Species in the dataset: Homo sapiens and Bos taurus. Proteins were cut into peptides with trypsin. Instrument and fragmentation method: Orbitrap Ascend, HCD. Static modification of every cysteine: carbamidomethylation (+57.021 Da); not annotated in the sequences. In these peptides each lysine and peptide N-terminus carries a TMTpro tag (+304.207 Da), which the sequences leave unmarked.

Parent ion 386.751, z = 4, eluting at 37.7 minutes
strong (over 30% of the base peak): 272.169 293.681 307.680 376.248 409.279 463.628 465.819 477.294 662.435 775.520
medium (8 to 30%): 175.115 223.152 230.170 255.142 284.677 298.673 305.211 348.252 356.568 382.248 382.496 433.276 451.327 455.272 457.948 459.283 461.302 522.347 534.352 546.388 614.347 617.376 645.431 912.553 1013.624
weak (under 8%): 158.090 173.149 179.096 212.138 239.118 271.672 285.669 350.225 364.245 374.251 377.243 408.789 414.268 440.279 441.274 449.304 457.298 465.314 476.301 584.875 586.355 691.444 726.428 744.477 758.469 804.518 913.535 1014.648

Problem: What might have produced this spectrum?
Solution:
  ATHIKLPR (prob. 0.99)

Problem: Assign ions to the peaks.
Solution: 158.090 [y1-17], 175.115 [y1], 255.142 [y2-17], 272.169 [y2], 298.673 [b3-18(2+)], 305.211 [cleaved tag], 307.680 [b3(2+)], 348.252 [a1], 356.568 [y6(3+)], 376.248 [b1], 382.248 [precursor-18(4+)], 382.496 [precursor-17(4+)], 409.279 [y4(2+)], 449.304 [a2], 457.298 [b7(3+)], 459.283 [b2-18], 465.819 [y5(2+)], 477.294 [b2], 534.352 [y6(2+)], 546.388 [internal IK], 584.875 [y7(2+)], 586.355 [a3], 614.347 [b3]

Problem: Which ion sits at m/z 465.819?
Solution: The m/z 465.819 peak is y5(2+), meaning the last 5 residues (IKLPR), charge 2+.

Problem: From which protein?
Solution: C-1-tetrahydrofolate synthase, cytoplasmic (MTHFD1, P11586, Homo sapiens), residues 67 to 74; number of other genes with the same peptide: 1.

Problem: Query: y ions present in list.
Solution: y1, y2, y4, y5, y6 and y7.